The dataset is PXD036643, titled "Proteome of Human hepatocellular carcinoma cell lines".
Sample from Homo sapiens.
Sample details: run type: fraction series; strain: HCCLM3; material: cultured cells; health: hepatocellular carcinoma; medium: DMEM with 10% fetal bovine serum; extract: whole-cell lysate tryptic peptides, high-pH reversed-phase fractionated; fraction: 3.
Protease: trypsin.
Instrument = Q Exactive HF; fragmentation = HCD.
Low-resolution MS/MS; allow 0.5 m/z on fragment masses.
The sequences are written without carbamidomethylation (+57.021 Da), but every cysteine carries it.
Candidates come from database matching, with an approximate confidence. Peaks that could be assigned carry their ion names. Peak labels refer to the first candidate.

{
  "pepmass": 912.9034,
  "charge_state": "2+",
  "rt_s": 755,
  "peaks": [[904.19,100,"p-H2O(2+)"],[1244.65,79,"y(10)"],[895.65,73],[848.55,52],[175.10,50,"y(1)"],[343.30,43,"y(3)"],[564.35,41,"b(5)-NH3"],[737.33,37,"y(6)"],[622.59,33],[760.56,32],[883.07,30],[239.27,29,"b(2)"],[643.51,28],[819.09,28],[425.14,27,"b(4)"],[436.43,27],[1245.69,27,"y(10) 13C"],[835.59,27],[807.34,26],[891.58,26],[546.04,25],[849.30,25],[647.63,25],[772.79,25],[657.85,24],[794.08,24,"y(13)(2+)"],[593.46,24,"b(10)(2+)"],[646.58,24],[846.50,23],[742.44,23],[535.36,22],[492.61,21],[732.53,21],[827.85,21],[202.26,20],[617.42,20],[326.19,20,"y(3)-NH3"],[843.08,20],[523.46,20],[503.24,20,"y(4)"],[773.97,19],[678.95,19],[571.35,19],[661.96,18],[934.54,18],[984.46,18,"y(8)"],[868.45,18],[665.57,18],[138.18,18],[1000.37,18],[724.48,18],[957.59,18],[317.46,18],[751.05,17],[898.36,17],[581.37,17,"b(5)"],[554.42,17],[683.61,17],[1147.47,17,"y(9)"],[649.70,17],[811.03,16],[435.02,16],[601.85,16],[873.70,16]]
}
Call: HTGERPYSCPHCPAR
Certainty: 0.99
Modifications: only the fixed ones
Formula: C75H113N27O23S2
Monoisotopic mass: 1823.7944 Da
Cleavages seen: 10 of 14
Protein's organism: Homo sapiens
Residues whose order the peaks leave open: H1-T2, G3-E4, S8-C9, P13-A14